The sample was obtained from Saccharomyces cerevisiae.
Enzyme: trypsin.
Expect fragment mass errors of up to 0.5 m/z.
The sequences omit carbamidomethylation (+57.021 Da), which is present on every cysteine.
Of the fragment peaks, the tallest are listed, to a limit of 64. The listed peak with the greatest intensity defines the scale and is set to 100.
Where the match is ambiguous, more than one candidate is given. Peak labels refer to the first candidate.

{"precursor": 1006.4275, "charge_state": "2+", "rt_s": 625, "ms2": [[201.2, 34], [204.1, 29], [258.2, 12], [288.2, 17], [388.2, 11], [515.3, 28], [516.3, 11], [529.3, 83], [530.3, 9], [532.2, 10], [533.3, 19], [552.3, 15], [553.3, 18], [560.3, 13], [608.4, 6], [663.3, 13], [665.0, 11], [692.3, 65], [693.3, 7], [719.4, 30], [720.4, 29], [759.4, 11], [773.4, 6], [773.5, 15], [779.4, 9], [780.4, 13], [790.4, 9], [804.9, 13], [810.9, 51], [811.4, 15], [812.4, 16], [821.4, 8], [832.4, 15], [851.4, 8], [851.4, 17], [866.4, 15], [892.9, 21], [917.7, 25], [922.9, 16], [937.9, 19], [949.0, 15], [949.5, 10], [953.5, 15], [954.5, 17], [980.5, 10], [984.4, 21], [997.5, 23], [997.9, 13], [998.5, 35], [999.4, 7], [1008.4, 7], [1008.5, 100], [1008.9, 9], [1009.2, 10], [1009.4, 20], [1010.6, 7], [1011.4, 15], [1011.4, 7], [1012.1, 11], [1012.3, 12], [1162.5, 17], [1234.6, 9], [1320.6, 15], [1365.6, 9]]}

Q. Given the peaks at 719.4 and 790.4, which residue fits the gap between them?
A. The difference is 71.0, which corresponds to alanine (A), residue mass 71.0.

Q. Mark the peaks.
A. {"533.3": "y4", "719.4": "y6", "790.4": "y7", "1162.5": "y10", "1320.6": "y12", "810.9": "y14++", "949.0": "y16++", "529.3": "b4", "692.3": "b5", "779.4": "b6", "258.2": "y2-H2O", "388.2": "y3-NH3", "515.3": "y4-H2O", "773.5": "y7-NH3", "608.4": "y11-H2O++", "832.4": "b7-H2O", "201.2": "a2", "997.5": "prec-H2O++", "530.3": "b4 isotope", "693.3": "b5 isotope"}

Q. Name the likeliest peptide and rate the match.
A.
#1 DIYHYSAENEAGEQEEK (prob. 99%)

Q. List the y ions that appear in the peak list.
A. y4, y6, y7, y10, y12, y14 and y16.

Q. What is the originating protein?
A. Protein transport protein SEC1 (SEC1, P30619), residues 282 to 298.